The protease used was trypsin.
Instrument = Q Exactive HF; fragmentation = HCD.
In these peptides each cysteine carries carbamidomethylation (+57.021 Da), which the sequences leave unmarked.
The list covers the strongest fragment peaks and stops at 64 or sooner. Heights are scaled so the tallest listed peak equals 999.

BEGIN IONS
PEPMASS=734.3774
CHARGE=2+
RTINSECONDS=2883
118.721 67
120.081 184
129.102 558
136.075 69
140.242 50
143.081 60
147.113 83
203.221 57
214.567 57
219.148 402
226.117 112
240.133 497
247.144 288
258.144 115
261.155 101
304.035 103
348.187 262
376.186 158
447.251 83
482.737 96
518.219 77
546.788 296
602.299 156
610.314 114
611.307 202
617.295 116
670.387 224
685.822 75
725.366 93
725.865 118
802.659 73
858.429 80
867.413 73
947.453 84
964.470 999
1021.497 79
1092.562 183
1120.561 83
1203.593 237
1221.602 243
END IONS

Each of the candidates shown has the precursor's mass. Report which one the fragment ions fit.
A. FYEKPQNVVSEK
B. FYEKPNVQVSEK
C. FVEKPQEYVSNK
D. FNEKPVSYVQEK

Best fit: C

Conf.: 99%
Annotated peaks: y8 (964.470), y1-H2O (129.102), int(EK-H2O) (240.133), a2 (219.148), y9++ (546.788), b2 (247.144), y3 (348.187), y10 (1221.602), y10-H2O (1203.593), y10++ (611.307), F immonium (120.081), y9 (1092.562), b3 (376.186), y10-H2O++ (602.299), precursor-NH3++ (725.865), int(PQEYV) (617.295), int(EK) (258.144), y5 (610.314), int(PQ) (226.117), y2 (261.155), y8++ (482.737), precursor-H2O++ (725.366), y8-NH3 (947.453), b9 (1120.561), y4 (447.251), y1 (147.113), b7 (858.429), b8 (1021.497), y7 (867.413), Y immonium (136.075)